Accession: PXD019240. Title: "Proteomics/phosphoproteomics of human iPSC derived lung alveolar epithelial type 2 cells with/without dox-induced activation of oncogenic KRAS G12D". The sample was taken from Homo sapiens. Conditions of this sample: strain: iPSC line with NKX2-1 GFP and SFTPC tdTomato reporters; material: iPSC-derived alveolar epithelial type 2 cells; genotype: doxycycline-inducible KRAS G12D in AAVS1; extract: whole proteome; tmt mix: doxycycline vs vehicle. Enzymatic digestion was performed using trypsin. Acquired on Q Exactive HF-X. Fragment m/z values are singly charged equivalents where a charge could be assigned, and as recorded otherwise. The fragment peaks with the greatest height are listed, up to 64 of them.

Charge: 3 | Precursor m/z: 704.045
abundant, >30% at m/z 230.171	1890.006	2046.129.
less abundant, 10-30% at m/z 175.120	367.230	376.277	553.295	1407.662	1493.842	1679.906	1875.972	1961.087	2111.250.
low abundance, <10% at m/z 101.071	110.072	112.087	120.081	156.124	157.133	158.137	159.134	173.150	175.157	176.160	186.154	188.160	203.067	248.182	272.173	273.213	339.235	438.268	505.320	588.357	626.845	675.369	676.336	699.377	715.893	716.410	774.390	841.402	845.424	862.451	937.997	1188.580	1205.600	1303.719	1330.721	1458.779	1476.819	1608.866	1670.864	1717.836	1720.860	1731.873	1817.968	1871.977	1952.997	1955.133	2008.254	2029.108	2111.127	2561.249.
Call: [+229.1629]-HADQYK[+229.1629]EQM[+15.9949]EK[+229.1629]
Estimated probability: 0.90
Modifications: a TMT 6/10/11-plex tag on the N-terminus, a TMT 6/10/11-plex tag on K6, oxidation on M9 and a TMT 6/10/11-plex tag on K11
Elemental formula: C83[13C]12H151N20[15N]3O28S
Bonds covered: 7 of 10
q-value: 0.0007
Measured neutral mass: 2109.113 Da
Fragment ions: y1 at 376.277, y2 at 505.320, b1 at 367.230, b2 at 438.268, b3 at 553.295, b7 at 1330.721, b8 at 1458.779, y3-CH4SO at 588.357, y8-CH4SO at 1493.842, y9-CH4SO at 1608.866, y10-CH4SO at 1679.906, b10-CH4SO at 1670.864, b10-NH3 at 1717.836, a1 at 339.235, Imm-Q at 101.071, Imm-H at 110.072, whole tag at 230.171